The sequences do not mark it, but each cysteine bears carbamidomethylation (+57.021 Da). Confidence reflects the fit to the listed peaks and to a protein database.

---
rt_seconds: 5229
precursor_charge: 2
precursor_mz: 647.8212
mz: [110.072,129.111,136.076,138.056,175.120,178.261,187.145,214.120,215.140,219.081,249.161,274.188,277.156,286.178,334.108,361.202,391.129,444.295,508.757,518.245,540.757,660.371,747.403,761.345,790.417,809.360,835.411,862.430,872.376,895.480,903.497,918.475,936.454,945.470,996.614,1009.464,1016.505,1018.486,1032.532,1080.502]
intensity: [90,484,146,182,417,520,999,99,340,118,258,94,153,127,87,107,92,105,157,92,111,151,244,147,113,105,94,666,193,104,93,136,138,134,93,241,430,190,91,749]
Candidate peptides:
- TIAM[Oxidation]DSSEGLVR, very high, 99%
Molecular formula: C52H91N15O21S | Error: +3.4 ppm | Matched intensity: 58% | Cleavages seen: 8 of 11 | Measured neutral mass: 1293.628 Da
Interpreted peaks:
175.120: y1
274.188: y2
444.295: y4
660.371: y6
747.403: y7
862.430: y8
1009.464: y9
1080.502: y10
540.757: y10++
215.140: b2
286.178: b3
945.470: y9-CH4SO
1016.505: y10-CH4SO
508.757: y10-CH4SO++
187.145: a2
219.081: AM[Oxidation] internal
334.108: AM[Oxidation]D internal

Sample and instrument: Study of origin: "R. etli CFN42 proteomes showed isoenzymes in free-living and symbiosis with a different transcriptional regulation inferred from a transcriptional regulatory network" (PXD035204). In terms of species, the sample is from Rhizobium etli CFN 42. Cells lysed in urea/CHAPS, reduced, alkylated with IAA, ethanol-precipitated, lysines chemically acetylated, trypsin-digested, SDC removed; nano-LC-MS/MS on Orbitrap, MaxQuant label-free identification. Sample details: strain: CFN42; material: bacteroids from root nodules; setting: symbiosis with Phaseolus vulgaris; time: 18 days post-inoculation. Digestion of the proteins employed trypsin. How were the spectra acquired? On LTQ, using HCD.